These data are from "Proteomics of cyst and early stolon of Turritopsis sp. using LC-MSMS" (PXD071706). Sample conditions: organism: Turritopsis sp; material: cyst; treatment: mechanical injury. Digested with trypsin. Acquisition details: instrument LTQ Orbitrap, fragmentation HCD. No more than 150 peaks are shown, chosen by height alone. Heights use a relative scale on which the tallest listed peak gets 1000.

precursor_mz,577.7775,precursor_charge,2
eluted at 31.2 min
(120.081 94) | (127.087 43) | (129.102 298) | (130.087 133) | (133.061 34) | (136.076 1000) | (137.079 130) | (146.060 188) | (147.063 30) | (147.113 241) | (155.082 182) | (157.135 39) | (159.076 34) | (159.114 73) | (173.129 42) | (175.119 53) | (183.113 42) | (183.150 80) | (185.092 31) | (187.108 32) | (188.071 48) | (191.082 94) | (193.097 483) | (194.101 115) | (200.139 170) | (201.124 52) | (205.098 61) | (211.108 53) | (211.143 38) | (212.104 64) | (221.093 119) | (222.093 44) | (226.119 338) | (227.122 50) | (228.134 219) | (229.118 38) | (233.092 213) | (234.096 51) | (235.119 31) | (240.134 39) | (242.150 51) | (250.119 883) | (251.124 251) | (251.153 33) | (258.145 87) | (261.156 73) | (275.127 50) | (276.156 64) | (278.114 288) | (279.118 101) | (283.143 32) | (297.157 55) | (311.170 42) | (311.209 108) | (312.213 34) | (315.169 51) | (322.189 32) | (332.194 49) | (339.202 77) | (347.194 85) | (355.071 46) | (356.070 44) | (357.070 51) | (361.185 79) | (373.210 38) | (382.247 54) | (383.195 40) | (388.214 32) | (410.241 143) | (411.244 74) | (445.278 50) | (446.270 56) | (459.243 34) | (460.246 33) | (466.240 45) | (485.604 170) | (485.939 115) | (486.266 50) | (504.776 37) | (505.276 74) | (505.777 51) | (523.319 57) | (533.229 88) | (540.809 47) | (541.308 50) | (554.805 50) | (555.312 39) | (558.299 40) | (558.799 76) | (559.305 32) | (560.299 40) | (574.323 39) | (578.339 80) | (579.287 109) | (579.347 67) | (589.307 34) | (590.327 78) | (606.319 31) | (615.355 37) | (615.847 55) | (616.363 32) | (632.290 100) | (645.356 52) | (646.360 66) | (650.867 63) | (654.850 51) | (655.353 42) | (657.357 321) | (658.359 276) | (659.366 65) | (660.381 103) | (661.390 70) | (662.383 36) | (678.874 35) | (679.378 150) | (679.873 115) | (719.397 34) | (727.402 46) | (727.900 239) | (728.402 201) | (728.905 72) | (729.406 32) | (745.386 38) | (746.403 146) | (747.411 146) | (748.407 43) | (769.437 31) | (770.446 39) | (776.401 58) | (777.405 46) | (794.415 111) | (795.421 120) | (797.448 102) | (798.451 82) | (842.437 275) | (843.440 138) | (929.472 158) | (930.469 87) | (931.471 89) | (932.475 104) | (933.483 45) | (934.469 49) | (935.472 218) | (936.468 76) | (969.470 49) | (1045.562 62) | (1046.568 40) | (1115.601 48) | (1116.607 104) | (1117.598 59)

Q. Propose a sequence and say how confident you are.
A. GYGMTAELANK - 99%

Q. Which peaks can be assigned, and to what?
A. y1-H2O = 129.102, y1-NH3 = 130.087, imm. Y = 136.076, imm. Y iso1 = 137.079, y1 = 147.113, a2 = 193.097, a2 iso1 = 194.101, b2 = 221.093, a3 = 250.119, a3 iso1 = 251.124, y2 = 261.156, b3 = 278.114, b3 iso1 = 279.118, y3-NH3 = 315.169, y3 = 332.194, y4 = 445.278, y5 = 574.323, y6 = 645.356, y7 = 746.403, y9 = 934.469